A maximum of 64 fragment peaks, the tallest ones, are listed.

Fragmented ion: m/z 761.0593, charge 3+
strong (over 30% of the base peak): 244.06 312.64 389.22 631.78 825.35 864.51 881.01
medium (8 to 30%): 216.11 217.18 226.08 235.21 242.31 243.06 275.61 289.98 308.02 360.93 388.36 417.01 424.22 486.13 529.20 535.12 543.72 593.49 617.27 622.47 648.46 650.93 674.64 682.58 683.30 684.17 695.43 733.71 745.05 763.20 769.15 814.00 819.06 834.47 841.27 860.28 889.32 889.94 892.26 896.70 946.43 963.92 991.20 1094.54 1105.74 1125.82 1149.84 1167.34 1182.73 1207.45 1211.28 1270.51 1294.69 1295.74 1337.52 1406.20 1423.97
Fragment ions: 244.06: b2 | 864.51: y7 | 622.47: y5 | 216.11: a2 | 486.13: b4 | 769.15: y13 2+ | 1094.54: y9 | 841.27: b7-NH3 | 226.08: b2-H2O | 1294.69: y11 | 617.27: b5 | 388.36: y3
Assignment: [+57.0215]-ADLEMQIESLTEELAYLKK
Estimated confidence: 45%
Competing matches: ADLE[+57.0215]MQIESLTEELAYLKK - 15%; AD[+57.0215]LEMQIESLTEELAYLKK - 10%; something else - 30%
Neutral mass: 2280.156 Da

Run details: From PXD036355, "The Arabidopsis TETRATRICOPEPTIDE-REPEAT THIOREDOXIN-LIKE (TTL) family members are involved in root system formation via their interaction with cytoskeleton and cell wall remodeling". This sample is of Arabidopsis thaliana origin. Experimental condition: material: seedlings (2-week-old); extract: anti-GFP immunoprecipitate. Proteolytic enzyme: trypsin. MS used: Orbitrap Fusion. Fragment m/z values are accurate only to about 0.5.